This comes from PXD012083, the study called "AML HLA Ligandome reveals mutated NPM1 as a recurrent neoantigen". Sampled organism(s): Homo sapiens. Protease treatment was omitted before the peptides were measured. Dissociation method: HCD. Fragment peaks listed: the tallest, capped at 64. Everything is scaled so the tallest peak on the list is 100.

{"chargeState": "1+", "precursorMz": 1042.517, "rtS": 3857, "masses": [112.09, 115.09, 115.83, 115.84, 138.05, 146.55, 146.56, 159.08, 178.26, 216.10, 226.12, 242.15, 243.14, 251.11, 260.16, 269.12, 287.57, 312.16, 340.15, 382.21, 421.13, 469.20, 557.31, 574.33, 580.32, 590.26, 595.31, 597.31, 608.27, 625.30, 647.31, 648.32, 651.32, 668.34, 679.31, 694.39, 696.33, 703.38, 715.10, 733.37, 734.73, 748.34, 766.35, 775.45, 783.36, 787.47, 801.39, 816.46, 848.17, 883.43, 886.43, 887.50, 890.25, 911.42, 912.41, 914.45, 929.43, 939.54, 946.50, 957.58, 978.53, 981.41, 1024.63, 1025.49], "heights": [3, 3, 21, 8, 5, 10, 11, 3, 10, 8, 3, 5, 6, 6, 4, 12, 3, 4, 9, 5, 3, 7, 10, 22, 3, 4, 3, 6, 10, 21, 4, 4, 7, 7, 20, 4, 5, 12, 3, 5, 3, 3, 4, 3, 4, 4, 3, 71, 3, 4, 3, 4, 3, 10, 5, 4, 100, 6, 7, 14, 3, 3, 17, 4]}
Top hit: [Gln->pyro-Glu]-QDLERASQL
Posterior probability: 0.99
Other possibilities: nothing close
Molecular formula: C43H71N13O17 | Intensity explained: 41% | Neutral mass: 1041.510 Da
Ions assigned: 112.09 = immonium R-NH3; 242.15 = y2-H2O; 260.16 = y2; 312.16 = a3; 340.15 = b3; 469.20 = b4; 557.31 = y5-NH3; 574.33 = y5; 608.27 = b5-NH3; 625.30 = b5; 668.34 = a6; 679.31 = b6-NH3; 696.33 = b6; 703.38 = y6; 783.36 = b7; 816.46 = y7; 883.43 = a8; 911.42 = b8; 914.45 = y8-NH3; 1025.49 = prec-NH3